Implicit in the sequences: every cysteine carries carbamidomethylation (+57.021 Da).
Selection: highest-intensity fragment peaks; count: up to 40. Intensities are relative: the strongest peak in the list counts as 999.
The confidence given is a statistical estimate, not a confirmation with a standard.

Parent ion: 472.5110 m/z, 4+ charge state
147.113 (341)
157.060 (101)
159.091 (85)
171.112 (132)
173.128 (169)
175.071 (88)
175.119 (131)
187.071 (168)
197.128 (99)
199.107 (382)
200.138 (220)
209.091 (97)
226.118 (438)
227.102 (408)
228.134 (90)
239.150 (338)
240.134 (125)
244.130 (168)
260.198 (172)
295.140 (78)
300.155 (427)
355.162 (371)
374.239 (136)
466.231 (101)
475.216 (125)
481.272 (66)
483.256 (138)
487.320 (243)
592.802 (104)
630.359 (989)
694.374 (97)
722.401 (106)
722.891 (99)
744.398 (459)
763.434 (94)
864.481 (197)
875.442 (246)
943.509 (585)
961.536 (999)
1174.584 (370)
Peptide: ISDKPEQKPTFEINLK
Chance of being right: 0.99
PTMs: none
Formula: C85H139N21O27
Monoisotopic mass: 1886.0149 Da
Error: -0.0 ppm
Share of listed intensity explained: 32%
Source protein: Valine--tRNA ligase (glp-4, Q9U1Q4)
Taxon: Caenorhabditis elegans
Neutral mass: 1886.015 Da
Assignments: y8 961.54; PEQ internal 355.16; y1 147.11; y4 487.32; y7 864.48; y2 260.20; a2 173.13; KPEQ internal 483.26; y3 374.24; PTFE internal 475.22; y12(2+) 722.40; y6 763.43; y8(2+) 481.27

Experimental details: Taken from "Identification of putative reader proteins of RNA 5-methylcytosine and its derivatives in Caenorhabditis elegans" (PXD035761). The sample is from Caenorhabditis elegans. Proteolysis was carried out with trypsin. For these measurements the instrument was Q Exactive. The software merged each recognised isotope cluster into one peak at charge 1.